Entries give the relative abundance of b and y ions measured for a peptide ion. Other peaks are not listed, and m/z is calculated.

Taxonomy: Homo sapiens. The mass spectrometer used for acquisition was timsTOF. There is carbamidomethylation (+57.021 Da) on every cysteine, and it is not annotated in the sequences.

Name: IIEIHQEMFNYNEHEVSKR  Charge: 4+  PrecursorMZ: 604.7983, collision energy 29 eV
(378.212,68) "y6++"
(442.733,100) "y7++"
(489.314,27) "y4"
(581.286,46) "y9++"
(606.361,41) "b5"
(618.357,48) "y5"
(638.307,58) "y10++"
(711.842,89) "y11++"
(755.416,72) "y6"
(777.362,44) "y12++"
(841.883,46) "y13++"
(863.462,54) "b7"
(884.458,15) "y7"
(905.912,51) "y14++"
(974.442,34) "y15++"
(994.503,17) "b8"
(998.501,30) "y8"

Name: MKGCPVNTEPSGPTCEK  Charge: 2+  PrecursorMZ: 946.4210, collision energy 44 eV
(634.286,57) "y5"
(673.316,73) "b6"
(875.393,100) "y8"
(1017.449,77) "b9"
(1201.534,48) "b11"
(1456.656,21) "b14"

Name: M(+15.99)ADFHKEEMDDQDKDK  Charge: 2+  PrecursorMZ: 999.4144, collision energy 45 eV
(390.235,65) "y3"
(481.175,67) "b4"
(618.234,51) "b5"
(633.320,79) "y5"
(746.329,73) "b6"
(748.347,100) "y6"
(863.374,96) "y7"
(875.372,77) "b7"
(994.415,44) "y8"
(1004.414,35) "b8"
(1250.482,70) "b10"
(1365.509,65) "b11"

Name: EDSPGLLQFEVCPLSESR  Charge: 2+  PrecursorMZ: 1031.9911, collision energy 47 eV
(599.267,59) "b6"
(688.362,28) "y6"
(712.351,100) "b7"
(840.410,25) "b8"
(848.393,22) "y7"
(947.461,39) "y8"
(1076.504,23) "y9"
(1223.573,28) "y10"
(1464.715,34) "y12"
(1472.673,15) "b13"

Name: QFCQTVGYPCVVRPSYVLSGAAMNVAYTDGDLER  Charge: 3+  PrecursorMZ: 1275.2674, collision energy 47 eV
(276.134,68) "b2"
(589.294,42) "y5"
(704.321,30) "y6"
(805.369,100) "y7"
(968.432,22) "y8"
(1221.091,44) "b22++"
(1286.611,28) "b23++"
(1439.645,26) "b12"

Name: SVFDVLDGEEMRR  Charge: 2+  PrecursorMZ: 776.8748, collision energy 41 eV
(334.176,25) "b3"
(449.203,26) "b4"
(462.261,35) "y3"
(548.271,16) "b5"
(591.303,9) "y4"
(776.383,30) "b7"
(777.367,100) "y6"
(892.394,17) "y7"
(1005.478,12) "y8"
(1219.574,15) "y10"

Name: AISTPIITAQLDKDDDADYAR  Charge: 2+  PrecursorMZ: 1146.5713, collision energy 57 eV
(409.219,65) "y3"
(470.261,100) "b5"
(595.283,56) "y5"
(710.310,64) "y6"
(825.337,47) "y7"
(868.514,37) "b9"
(940.364,78) "y8"
(1068.459,69) "y9"

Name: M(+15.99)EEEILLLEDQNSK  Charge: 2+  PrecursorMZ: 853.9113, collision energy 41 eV
(277.085,34) "b2"
(406.128,57) "b3"
(476.246,43) "y4"
(535.170,67) "b4"
(591.273,26) "y5"
(648.255,77) "b5"
(720.316,53) "y6"
(761.339,38) "b6"
(833.400,100) "y7"
(874.423,10) "b7"
(946.484,57) "y8"
(987.507,13) "b8"
(1059.568,51) "y9"
(1116.549,12) "b9"
(1172.652,30) "y10"
(1301.695,65) "y11"
(1359.635,27) "b11"
(1430.737,23) "y12"

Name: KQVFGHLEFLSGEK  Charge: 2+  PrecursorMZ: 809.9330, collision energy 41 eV
(276.155,100) "y2"
(333.177,56) "y3"
(356.229,43) "b3"
(420.209,83) "y4"
(503.298,58) "b4"
(533.293,52) "y5"
(560.319,40) "b5"
(680.361,75) "y6"
(697.378,9) "b6"
(809.404,23) "y7"
(810.462,60) "b7"
(922.488,76) "y8"
(939.505,60) "b8"
(1116.568,43) "y10"
(1199.657,20) "b10"
(1263.637,30) "y11"

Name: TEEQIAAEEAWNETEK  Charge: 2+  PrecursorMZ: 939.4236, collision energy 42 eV
(360.140,58) "b3"
(488.199,60) "b4"
(601.283,8) "b5"
(620.289,100) "y5"
(672.320,31) "b6"
(743.357,83) "b7"
(872.400,56) "b8"
(877.405,42) "y7"
(1006.448,22) "y8"
(1135.490,23) "y9"
(1206.527,66) "y10"
(1277.564,18) "y11"

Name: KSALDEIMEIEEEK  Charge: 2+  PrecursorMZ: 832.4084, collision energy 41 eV
(276.155,62) "y2"
(405.198,56) "y3"
(515.282,62) "b5"
(534.241,60) "y4"
(757.409,85) "b7"
(776.367,43) "y6"
(888.450,93) "b8"
(907.408,100) "y7"
(1017.492,99) "b9"
(1020.492,62) "y8"
(1130.576,42) "b10"